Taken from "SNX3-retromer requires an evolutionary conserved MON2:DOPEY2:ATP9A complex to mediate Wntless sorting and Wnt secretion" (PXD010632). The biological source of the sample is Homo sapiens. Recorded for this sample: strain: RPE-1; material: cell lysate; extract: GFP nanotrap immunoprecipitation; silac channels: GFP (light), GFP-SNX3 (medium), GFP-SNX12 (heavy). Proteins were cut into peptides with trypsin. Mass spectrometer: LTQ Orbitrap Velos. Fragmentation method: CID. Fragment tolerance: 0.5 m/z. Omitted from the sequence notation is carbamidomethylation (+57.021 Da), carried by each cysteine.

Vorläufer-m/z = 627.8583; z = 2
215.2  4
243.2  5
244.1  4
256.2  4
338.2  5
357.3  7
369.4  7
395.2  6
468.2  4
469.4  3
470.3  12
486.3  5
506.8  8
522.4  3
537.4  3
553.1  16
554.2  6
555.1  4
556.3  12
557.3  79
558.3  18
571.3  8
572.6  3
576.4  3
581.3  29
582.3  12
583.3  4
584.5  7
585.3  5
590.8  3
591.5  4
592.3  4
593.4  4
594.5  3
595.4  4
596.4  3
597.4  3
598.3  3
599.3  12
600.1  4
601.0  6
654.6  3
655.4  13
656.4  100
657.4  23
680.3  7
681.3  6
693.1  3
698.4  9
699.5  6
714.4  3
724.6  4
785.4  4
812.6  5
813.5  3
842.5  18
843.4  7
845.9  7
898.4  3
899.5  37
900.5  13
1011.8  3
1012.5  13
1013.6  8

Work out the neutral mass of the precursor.
1253.702 Da [(m/z − 1.00728) × 2].

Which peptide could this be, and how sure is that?
- ELLGWVSTLAR[+10.0083] (confidence 99%)

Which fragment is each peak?
- y6, 656.4
- y5, 557.3
- y8, 899.5
- b5-H2O, 581.3
- y6 13C, 657.4
- y7, 842.5
- y5 13C, 558.3
- y8 13C, 900.5
- y9, 1012.5
- b5-H2O 13C, 582.3
- b5, 599.3
- y4, 470.3
- b6, 698.4
- y9^2, 506.8
- a5, 571.3
- y9 13C, 1013.6
- y7 13C, 843.4
- b6-H2O, 680.3
- b4-H2O, 395.2
- b2, 243.2
- b3-H2O, 338.2
- a2, 215.2
- b7, 785.4
- b5 13C, 600.1
- y2, 256.2

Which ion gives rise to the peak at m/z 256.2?
mz=256.2; ion=y2; description=the last 2 residues (AR), charge 1+

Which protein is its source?
Microtubule-actin cross-linking factor 1, isoforms 1/2/3/4/5 (MACF1, Q9UPN3), residues 1433 to 1443.

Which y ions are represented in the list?
y2, y4, y5, y6, y7, y8 and y9.